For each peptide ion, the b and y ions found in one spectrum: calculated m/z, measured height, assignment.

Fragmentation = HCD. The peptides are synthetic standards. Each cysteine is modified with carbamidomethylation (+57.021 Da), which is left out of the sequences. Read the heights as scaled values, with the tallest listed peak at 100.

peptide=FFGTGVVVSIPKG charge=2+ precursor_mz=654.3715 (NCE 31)
x=204.134; rel_int=8; annotation=y2 / x=295.144; rel_int=41; annotation=b2 / x=301.187; rel_int=100; annotation=y3 / x=352.166; rel_int=16; annotation=b3 / x=414.271; rel_int=10; annotation=y4 /
x=453.213; rel_int=4; annotation=b4 / x=501.303; rel_int=21; annotation=y5 / x=510.235; rel_int=2; annotation=b5 / x=580.837; rel_int=2; annotation=y12^2 / x=600.372; rel_int=20; annotation=y6 /
x=609.303; rel_int=5; annotation=b6 / x=699.440; rel_int=30; annotation=y7 / x=708.372; rel_int=4; annotation=b7 / x=798.508; rel_int=9; annotation=y8 / x=855.530; rel_int=27; annotation=y9 /
x=956.578; rel_int=12; annotation=y10 / x=1013.599; rel_int=89; annotation=y11 / x=1160.667; rel_int=10; annotation=y12

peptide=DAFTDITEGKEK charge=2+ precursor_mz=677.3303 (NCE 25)
x=147.113; rel_int=9; annotation=y1 / x=187.071; rel_int=25; annotation=b2 / x=276.155; rel_int=9; annotation=y2 / x=334.140; rel_int=36; annotation=b3 / x=404.250; rel_int=3; annotation=y3 /
x=435.187; rel_int=19; annotation=b4 / x=460.240; rel_int=3; annotation=y8^2 / x=461.272; rel_int=17; annotation=y4 / x=510.764; rel_int=28; annotation=y9^2 / x=550.214; rel_int=16; annotation=b5 /
x=584.298; rel_int=100; annotation=y10^2 / x=590.314; rel_int=12; annotation=y5 / x=619.817; rel_int=23; annotation=y11^2 / x=663.298; rel_int=9; annotation=b6 / x=691.362; rel_int=47; annotation=y6 /
x=764.346; rel_int=3; annotation=b7 / x=804.446; rel_int=24; annotation=y7 / x=919.473; rel_int=37; annotation=y8 / x=1020.521; rel_int=51; annotation=y9 / x=1167.589; rel_int=9; annotation=y10 /
x=1207.548; rel_int=4; annotation=b11

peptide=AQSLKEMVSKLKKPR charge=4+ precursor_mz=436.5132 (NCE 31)
x=175.119; rel_int=11; annotation=y1 / x=200.103; rel_int=23; annotation=b2 / x=264.684; rel_int=3; annotation=y4^2 / x=272.172; rel_int=12; annotation=y2 / x=287.135; rel_int=4; annotation=b3 /
x=321.227; rel_int=9; annotation=y5^2 / x=329.182; rel_int=2; annotation=b6^2 / x=385.274; rel_int=6; annotation=y6^2 / x=400.267; rel_int=16; annotation=y3 / x=428.790; rel_int=24; annotation=y7^2 /
x=448.611; rel_int=28; annotation=y11^3 / x=478.324; rel_int=24; annotation=y8^2 / x=486.306; rel_int=10; annotation=y12^3 / x=515.317; rel_int=100; annotation=y13^3 / x=528.362; rel_int=24; annotation=y4 /
x=543.844; rel_int=26; annotation=y9^2 / x=558.003; rel_int=9; annotation=y14^3 / x=608.366; rel_int=40; annotation=y10^2 / x=641.446; rel_int=15; annotation=y5 / x=657.357; rel_int=3; annotation=b6 /
x=672.413; rel_int=32; annotation=y11^2 / x=728.955; rel_int=2; annotation=y12^2 / x=769.541; rel_int=2; annotation=y6 / x=856.573; rel_int=4; annotation=y7 / x=955.641; rel_int=1; annotation=y8

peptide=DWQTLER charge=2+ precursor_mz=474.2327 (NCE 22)
x=175.119; rel_int=5; annotation=y1 / x=302.114; rel_int=46; annotation=b2 / x=304.162; rel_int=9; annotation=y2 / x=323.680; rel_int=6; annotation=y5^2 / x=416.719; rel_int=5; annotation=y6^2 /
x=417.246; rel_int=11; annotation=y3 / x=430.172; rel_int=8; annotation=b3 / x=518.293; rel_int=58; annotation=y4 / x=531.220; rel_int=4; annotation=b4 / x=646.352; rel_int=100; annotation=y5

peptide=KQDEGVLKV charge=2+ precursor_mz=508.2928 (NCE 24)
x=118.086; rel_int=6; annotation=y1 / x=246.181; rel_int=52; annotation=y2 / x=257.161; rel_int=6; annotation=b2 / x=359.265; rel_int=15; annotation=y3 / x=372.188; rel_int=13; annotation=b3 /
x=444.245; rel_int=4; annotation=y8^2 / x=449.753; rel_int=13; annotation=b8^2 / x=501.230; rel_int=6; annotation=b4 / x=515.355; rel_int=8; annotation=y5 / x=558.252; rel_int=2; annotation=b5 /
x=644.398; rel_int=12; annotation=y6 / x=657.320; rel_int=31; annotation=b6 / x=759.425; rel_int=15; annotation=y7 / x=770.404; rel_int=100; annotation=b7 / x=887.483; rel_int=31; annotation=y8 /
x=898.499; rel_int=8; annotation=b8

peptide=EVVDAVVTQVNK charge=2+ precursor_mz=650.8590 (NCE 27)
x=147.113; rel_int=5; annotation=y1 / x=229.118; rel_int=60; annotation=b2 / x=261.156; rel_int=16; annotation=y2 / x=328.187; rel_int=9; annotation=b3 / x=360.224; rel_int=9; annotation=y3 /
x=443.214; rel_int=9; annotation=b4 / x=488.283; rel_int=11; annotation=y4 / x=514.251; rel_int=24; annotation=b5 / x=536.803; rel_int=4; annotation=y10^2 / x=586.338; rel_int=1; annotation=y11^2 /
x=589.330; rel_int=50; annotation=y5 / x=613.319; rel_int=15; annotation=b6 / x=688.399; rel_int=100; annotation=y6 / x=712.388; rel_int=5; annotation=b7 / x=787.467; rel_int=64; annotation=y7 /
x=813.435; rel_int=1; annotation=b8 / x=858.504; rel_int=38; annotation=y8 / x=941.494; rel_int=1; annotation=b9 / x=973.531; rel_int=87; annotation=y9 / x=1040.562; rel_int=1; annotation=b10 /
x=1072.600; rel_int=73; annotation=y10

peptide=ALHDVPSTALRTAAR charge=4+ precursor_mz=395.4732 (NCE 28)
x=175.119; rel_int=10; annotation=y1 / x=185.128; rel_int=5; annotation=b2 / x=219.111; rel_int=8; annotation=b4^2 / x=253.493; rel_int=2; annotation=y7^3 / x=268.645; rel_int=2; annotation=b5^2 /
x=287.675; rel_int=2; annotation=y5^2 / x=317.171; rel_int=5; annotation=b6^2 / x=322.187; rel_int=8; annotation=b3 / x=344.217; rel_int=23; annotation=y6^2 / x=348.537; rel_int=21; annotation=y10^3 /
x=379.735; rel_int=50; annotation=y7^2 / x=418.241; rel_int=5; annotation=y4 / x=430.259; rel_int=71; annotation=y8^2 / x=437.214; rel_int=62; annotation=b4 / x=465.588; rel_int=3; annotation=y13^3 /
x=473.775; rel_int=100; annotation=y9^2 / x=503.272; rel_int=1; annotation=b10^2 / x=522.301; rel_int=43; annotation=y10^2 / x=536.283; rel_int=49; annotation=b5 / x=571.836; rel_int=1; annotation=y11^2 /
x=629.349; rel_int=3; annotation=y12^2 / x=720.367; rel_int=1; annotation=b7

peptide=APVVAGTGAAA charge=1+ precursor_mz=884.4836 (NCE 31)
x=268.166; rel_int=63; annotation=b3 / x=367.234; rel_int=100; annotation=b4 / x=438.271; rel_int=50; annotation=b5 / x=495.293; rel_int=25; annotation=b6 / x=518.257; rel_int=17; annotation=y7 /
x=596.340; rel_int=25; annotation=b7 / x=653.362; rel_int=29; annotation=b8 / x=724.399; rel_int=29; annotation=b9 / x=795.436; rel_int=18; annotation=b10

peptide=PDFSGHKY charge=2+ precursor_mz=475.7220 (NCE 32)
x=182.081; rel_int=27; annotation=y1 / x=213.087; rel_int=100; annotation=b2 / x=310.176; rel_int=47; annotation=y2 / x=360.155; rel_int=8; annotation=b3 / x=369.682; rel_int=3; annotation=y6^2 /
x=385.185; rel_int=28; annotation=b7^2 / x=427.196; rel_int=5; annotation=y7^2 / x=447.235; rel_int=20; annotation=y3 / x=504.257; rel_int=15; annotation=y4 / x=591.289; rel_int=30; annotation=y5 /
x=641.268; rel_int=19; annotation=b6 / x=738.357; rel_int=63; annotation=y6 / x=853.384; rel_int=93; annotation=y7